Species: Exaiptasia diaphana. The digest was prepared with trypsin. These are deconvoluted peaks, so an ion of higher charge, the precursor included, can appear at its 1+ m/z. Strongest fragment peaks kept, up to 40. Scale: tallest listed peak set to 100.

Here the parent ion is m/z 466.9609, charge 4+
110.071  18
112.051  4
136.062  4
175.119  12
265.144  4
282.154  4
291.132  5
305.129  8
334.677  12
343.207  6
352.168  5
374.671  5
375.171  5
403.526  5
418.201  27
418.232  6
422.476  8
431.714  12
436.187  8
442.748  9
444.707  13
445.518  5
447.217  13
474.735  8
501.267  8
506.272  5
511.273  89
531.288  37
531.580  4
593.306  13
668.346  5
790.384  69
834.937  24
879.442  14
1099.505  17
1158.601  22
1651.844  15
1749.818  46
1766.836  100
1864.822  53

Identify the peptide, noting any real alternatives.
{"RRES(ph)PIS(ph)PNHLQDR": 0.99}

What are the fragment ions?
y1 at 175.119, y3 at 418.201, y4 at 531.288, y5 at 668.346, y5 2+ at 334.677, y7 at 879.442, b4 2+ at 305.129, b10 3+ at 445.518, y7-NH3 2+ at 431.714, y8-H3PO4 2+ at 474.735, y10-H3PO4 at 1158.601, b4-H3PO4 at 511.273, b7-H3PO4 2+ at 444.707, b9-H3PO4 at 1099.505, parent at 1864.822, imm(H) at 110.071

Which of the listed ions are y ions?
y1, y3, y4, y5 and y7.

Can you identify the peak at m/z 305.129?
The m/z 305.129 peak is b4 2+, meaning the first 4 residues (RRES), charge 2+.